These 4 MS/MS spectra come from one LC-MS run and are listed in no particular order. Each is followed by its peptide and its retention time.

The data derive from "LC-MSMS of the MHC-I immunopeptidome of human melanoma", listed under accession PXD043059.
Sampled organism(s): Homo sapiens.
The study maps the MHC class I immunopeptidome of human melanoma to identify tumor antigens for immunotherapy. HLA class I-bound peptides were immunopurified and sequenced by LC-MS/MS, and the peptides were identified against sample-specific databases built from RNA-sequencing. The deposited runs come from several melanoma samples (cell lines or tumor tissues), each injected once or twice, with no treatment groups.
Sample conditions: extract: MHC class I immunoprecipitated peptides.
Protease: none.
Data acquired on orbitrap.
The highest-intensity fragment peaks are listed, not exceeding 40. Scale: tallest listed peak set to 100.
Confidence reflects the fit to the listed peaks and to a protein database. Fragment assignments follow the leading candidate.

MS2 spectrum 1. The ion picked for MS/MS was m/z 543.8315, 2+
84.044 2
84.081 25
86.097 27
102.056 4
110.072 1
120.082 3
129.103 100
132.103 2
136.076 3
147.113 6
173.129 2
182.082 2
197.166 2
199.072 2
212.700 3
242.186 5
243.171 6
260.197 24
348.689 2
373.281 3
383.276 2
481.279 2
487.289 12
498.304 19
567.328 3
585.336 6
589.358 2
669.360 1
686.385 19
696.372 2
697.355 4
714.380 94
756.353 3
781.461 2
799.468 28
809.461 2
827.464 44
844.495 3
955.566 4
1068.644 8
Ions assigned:
b6+ 714.380
b7+ 827.464
a7+ 799.468
imm L/I 86.097
imm K-NH3 84.081
y2+ 260.197
a6+ 686.385
b4+ 498.304
b5+ 585.336
y2-NH3+ 243.171
y2-H2O+ 242.186
imm E 102.056
b6-NH3+ 697.355
b8+ 955.566
b5-H2O+ 567.328
y3+ 373.281
b6-H2O+ 696.372
b7-H2O+ 809.461
y1+ 132.103
b6-H2O++ 348.689
b4-NH3+ 481.279
b3+ 383.276
y5+ 589.358
imm E-H2O 84.044
Possible peptides:
- RLLDSEIKI | near certain, 99%
Retention time: 66.5 min

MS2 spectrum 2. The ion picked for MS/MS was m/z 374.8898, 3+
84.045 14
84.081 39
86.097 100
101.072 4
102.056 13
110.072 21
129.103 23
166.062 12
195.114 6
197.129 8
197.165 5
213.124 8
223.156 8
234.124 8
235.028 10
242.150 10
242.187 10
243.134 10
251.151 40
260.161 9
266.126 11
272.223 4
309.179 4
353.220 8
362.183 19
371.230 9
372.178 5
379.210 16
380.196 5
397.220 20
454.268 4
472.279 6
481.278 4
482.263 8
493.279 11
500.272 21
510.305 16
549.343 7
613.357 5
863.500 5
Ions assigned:
imm L/I 86.097
IH internal 251.151
imm K-NH3 84.081
b4+ 500.272
imm H 110.072
y3+ 397.220
y4+ 510.305
y3-H2O+ 379.210
imm E-H2O 84.045
imm E 102.056
HQ internal 266.126
y4-NH3+ 493.279
y2-NH3+ 243.134
y2-H2O+ 242.150
b2+ 242.187
b3+ 371.230
y2+ 260.161
b4-H2O+ 482.263
IH-CO internal 223.156
b3-H2O+ 353.220
a4+ 472.279
LEE internal 372.178
y3-NH3+ 380.196
b7+ 863.500
b5+ 613.357
imm Q 101.072
Possible peptides:
- KLEEIIHQI | near certain, 99%
Retention time: 63.2 min

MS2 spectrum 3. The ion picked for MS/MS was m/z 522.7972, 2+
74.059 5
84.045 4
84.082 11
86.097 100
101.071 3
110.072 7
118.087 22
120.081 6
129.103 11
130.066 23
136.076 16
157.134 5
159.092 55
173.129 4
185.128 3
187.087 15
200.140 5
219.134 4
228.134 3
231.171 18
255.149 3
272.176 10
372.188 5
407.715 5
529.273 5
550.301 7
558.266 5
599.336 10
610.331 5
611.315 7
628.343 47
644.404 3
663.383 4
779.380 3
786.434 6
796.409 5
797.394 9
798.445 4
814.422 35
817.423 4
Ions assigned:
imm L/I 86.097
imm W 159.092
b6+ 628.343
b7+ 814.422
y1+ 118.087
y2+ 231.171
imm K-NH3 84.082
b7-NH3+ 797.394
b6-NH3+ 611.315
b7-H2O+ 796.409
b6-H2O+ 610.331
NTGV internal 372.188
imm T 74.059
b5+ 529.273
b7++ 407.715
imm Q-NH3 84.045
imm Q 101.071
Possible peptides:
- KQNTGVWLV | near certain, 99%
Retention time: 73.4 min

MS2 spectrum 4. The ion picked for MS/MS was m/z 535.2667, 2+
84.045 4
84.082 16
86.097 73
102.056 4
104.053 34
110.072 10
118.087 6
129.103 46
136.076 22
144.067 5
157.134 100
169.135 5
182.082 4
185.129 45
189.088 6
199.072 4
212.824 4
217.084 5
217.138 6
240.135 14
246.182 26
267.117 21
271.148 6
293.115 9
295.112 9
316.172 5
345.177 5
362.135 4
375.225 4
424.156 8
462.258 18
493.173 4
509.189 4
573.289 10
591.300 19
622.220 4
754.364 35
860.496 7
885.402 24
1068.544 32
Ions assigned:
a2+ 157.134
imm L/I 86.097
b2+ 185.129
y6+ 754.364
imm M 104.053
y2+ 246.182
y7+ 885.402
imm Y 136.076
MY-CO internal 267.117
y5+ 591.300
y4+ 462.258
imm K-NH3 84.082
y5-H2O+ 573.289
YE internal 293.115
MY internal 295.112
MYE internal 424.156
y1+ 118.087
ES-CO internal 189.088
SEK internal 345.177
b3+ 316.172
ES internal 217.084
YESE internal 509.189
ES-H2O internal 199.072
y3+ 375.225
imm E-H2O 84.045
imm E 102.056
Possible peptides:
- ALMYESEKV | near certain, 99%
Retention time: 53.8 min